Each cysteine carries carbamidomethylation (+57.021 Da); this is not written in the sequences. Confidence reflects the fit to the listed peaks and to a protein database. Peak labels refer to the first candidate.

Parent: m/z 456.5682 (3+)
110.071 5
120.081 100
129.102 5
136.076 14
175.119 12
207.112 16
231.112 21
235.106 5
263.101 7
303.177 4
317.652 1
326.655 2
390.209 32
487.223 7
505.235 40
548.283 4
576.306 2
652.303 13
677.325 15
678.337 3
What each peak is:
imm(H) 110.071
imm(F) 120.081
imm(Y) 136.076
y1+ 175.119
a2+ 207.112
b2+ 235.106
y2+ 303.177
Candidates, best first:
1. YANRFHLYQR	0.55
Neutral mass: 1366.683 Da

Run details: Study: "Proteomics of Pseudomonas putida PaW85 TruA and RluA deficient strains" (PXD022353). Sample species: Pseudomonas putida KT2440. Sample conditions: strain: PaW85 (KT2440 isogenic); material: whole cells; genotype: wild type; medium: M9 glucose + casamino acids; time: mid-log phase. The proteins had been digested by trypsin. The peptides were measured on LTQ Orbitrap XL.